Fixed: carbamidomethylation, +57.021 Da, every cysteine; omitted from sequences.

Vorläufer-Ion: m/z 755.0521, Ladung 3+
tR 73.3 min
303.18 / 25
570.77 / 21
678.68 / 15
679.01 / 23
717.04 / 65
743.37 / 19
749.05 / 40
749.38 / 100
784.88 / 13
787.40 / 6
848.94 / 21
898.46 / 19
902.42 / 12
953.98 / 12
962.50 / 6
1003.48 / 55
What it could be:
1. NPQQVKVESLHTDNQIEQR - 99%
Formula: C94H155N31O34 | Theoretical neutral mass: 2262.1353 Da | Share of listed intensity explained: 73% | Bonds covered: 9 of 18 | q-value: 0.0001 | Source protein: ATP-dependent RNA helicase, specific for 23S rRNA (dbpA, Q88D75) | Protein positions: 204-222 | Protein's organism: Pseudomonas putida
Fragment matches:
* 749.38 = prec-NH3(3+)
* 1003.48 = y8
* 749.05 = prec-H2O(3+)
* 303.18 = y2
* 848.94 = y14(2+)
* 570.77 = y9(2+)
* 898.46 = y15(2+)
* 784.88 = y13(2+)
* 953.98 = y16-NH3(2+)
* 902.42 = y7
* 787.40 = y6
* 962.50 = y16(2+)

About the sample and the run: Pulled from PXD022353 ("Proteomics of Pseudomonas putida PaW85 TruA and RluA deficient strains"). The sample was taken from Pseudomonas putida KT2440. Sample conditions: strain: PaW85 (KT2440 isogenic); material: whole cells; genotype: truA deletion; medium: M9 glucose + casamino acids; time: mid-log phase. The sample was digested using trypsin. The measurements were made on LTQ Orbitrap XL.